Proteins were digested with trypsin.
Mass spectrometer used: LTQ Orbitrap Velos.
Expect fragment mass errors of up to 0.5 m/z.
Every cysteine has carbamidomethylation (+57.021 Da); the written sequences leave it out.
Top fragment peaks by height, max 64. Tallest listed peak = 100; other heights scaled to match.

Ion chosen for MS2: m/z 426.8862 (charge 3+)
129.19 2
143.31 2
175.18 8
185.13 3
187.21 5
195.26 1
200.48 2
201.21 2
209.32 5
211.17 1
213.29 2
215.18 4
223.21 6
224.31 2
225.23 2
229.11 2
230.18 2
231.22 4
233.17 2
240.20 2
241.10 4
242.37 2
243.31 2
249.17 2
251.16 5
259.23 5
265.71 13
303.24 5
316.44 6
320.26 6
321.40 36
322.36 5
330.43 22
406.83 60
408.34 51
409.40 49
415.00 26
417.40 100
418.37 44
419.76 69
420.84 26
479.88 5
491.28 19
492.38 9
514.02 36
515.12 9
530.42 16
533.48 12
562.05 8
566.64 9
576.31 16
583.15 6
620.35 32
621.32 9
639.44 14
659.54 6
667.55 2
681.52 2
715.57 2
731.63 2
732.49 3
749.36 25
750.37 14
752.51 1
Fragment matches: no assignments
Suggested sequence: unknown